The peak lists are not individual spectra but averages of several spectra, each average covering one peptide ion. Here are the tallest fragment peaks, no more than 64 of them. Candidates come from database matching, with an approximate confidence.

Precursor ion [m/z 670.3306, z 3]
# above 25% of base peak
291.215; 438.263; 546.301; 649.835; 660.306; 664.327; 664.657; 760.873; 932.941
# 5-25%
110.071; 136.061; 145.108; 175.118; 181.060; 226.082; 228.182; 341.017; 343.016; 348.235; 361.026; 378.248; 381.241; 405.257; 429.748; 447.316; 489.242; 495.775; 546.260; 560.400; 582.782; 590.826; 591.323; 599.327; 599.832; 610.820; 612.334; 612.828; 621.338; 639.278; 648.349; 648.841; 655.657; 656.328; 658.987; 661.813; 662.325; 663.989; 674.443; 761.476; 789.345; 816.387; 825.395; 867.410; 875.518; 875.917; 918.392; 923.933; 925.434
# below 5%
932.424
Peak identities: 145.108 cleaved tag; 175.118 y1; 381.241 y5^2+; 429.748 y6-NH3^2+; 438.263 y6^2+; 447.316 y2; 489.242 b3; 495.775 y7^2+; 546.260 b4; 546.301 y8^2+; 560.400 y3; 610.820 y9^2+; 660.306 b5; 664.327 precursor-H2O^3+; 664.657 precursor-NH3^3+; 674.443 y4; 760.873 y12^2+; 761.476 y5; 789.345 b6; 816.387 y13-H2O^2+; 825.395 y13^2+; 867.410 y14-NH3^2+; 875.518 y6; 875.917 y14^2+; 918.392 b7
Leading candidate: (+144.10)-NTEGNEETDNSNLK(+144.10)R
How sure: 0.99
Formula: C74[13C]6H133N25[15N]2O33
Calculated monoisotopic mass: 2007.9701 Da
Share of listed intensity explained: 55%

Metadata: Origin (species): Plasmodium falciparum. Fragmented by HCD.